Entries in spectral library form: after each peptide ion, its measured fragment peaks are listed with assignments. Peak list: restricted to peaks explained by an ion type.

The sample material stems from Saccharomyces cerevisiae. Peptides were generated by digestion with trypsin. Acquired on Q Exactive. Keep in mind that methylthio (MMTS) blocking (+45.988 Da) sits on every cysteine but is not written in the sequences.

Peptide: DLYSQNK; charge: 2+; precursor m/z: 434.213
- 84.045,6.7% immonium Q-NH3
- 84.081,15.1% immonium K-NH3
- 86.097,48.2% immonium L/I
- 88.039,4.5% a1
- 101.071,12.7% immonium Q
- 129.102,26.5% y1-H2O
- 130.086,3.3% y1-NH3
- 136.075,61.6% immonium Y
- 147.112,10.0% y1
- 201.123,100.0% a2
- 216.097,3.6% internal-SQ
- 229.117,10.2% b2
- 243.108,1.2% internal-QN
- 244.129,3.0% y2-NH3
- 261.155,11.7% y2
- 371.202,1.5% y3-H2O
- 372.187,4.1% y3-NH3
- 389.214,2.6% y3
- 476.245,23.2% y4
- 621.297,3.4% y5-H2O
- 639.307,23.0% y5
How sure: 99%

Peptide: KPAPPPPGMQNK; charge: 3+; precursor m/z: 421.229
- 101.071,7.6% immonium Q
- 129.102,73.4% y1-H2O
- 130.086,13.7% y1-NH3
- 147.112,43.8% y1
- 197.626,9.4% b4 2+
- 246.153,9.3% b5 2+
- 297.190,23.5% b3
- 394.244,100.0% b4
- 491.291,24.8% b5
- 577.270,9.2% y5
- 674.329,57.8% y6
How sure: 99%

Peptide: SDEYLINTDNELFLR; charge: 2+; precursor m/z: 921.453
- 136.075,15.7% immonium Y
- 175.071,3.0% a2
- 175.119,9.8% y1
- 203.065,21.4% b2
- 245.075,3.8% internal-DE
- 249.159,4.6% internal-YL-CO
- 265.118,2.7% internal-EY-CO
- 277.154,10.1% internal-YL
- 288.202,5.0% y2
- 293.112,9.7% internal-EY
- 332.107,50.3% b3
- 408.139,5.3% internal-DEY
- 467.175,12.5% a4
- 477.156,3.4% b4-H2O
- 495.168,27.0% b4
- 548.355,4.8% y4
- 580.262,12.7% a5
- 590.246,4.4% b5-H2O
- 608.254,23.9% b5
- 791.437,22.2% y6
- 906.469,12.7% y7
- 1007.509,25.8% y8
- 1103.542,4.2% y9-H2O
- 1121.552,100.0% y9
- 1217.619,9.8% y10-NH3
- 1234.637,66.8% y10
- 1347.722,29.0% y11
How sure: 99%

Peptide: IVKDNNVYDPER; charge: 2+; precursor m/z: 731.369
- 175.119,20.7% y1
- 185.164,30.8% a2
- 213.160,3.2% b2
- 244.128,3.2% internal-KD
- 401.213,100.0% y3
- 516.238,5.1% y4
- 625.291,22.7% y10 2+
- 674.824,4.7% y11 2+
- 679.299,17.3% y5
- 778.371,4.2% y6
- 892.398,8.4% y7
- 1006.448,12.5% y8
- 1061.518,11.8% b9
- 1121.481,29.6% y9
- 1232.539,4.4% y10-NH3
- 1249.571,18.1% y10
How sure: 99%

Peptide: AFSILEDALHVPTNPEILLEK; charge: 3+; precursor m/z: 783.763
- 173.127,22.3% internal-SI-CO
- 191.117,71.9% a2
- 201.122,15.1% internal-SI
- 209.138,4.8% internal-HV-CO
- 219.112,41.0% b2
- 227.101,5.4% internal-PE
- 237.134,3.9% internal-HV
- 243.135,4.3% internal-LE
- 258.144,6.9% y2-H2O
- 276.155,6.6% y2
- 288.133,40.7% b3-H2O
- 306.143,25.7% b3
- 389.237,4.9% y3
- 401.217,17.8% b4-H2O
- 419.228,4.7% b4
- 421.253,4.5% y7 2+
- 502.322,12.2% y4
- 615.406,7.8% y5
- 652.322,5.1% internal-PTNPEI
- 695.382,4.8% y12 2+
- 841.500,25.3% y7
- 1153.640,100.0% y10
- 1252.711,23.6% y11
- 1389.767,6.5% y12
How sure: 99%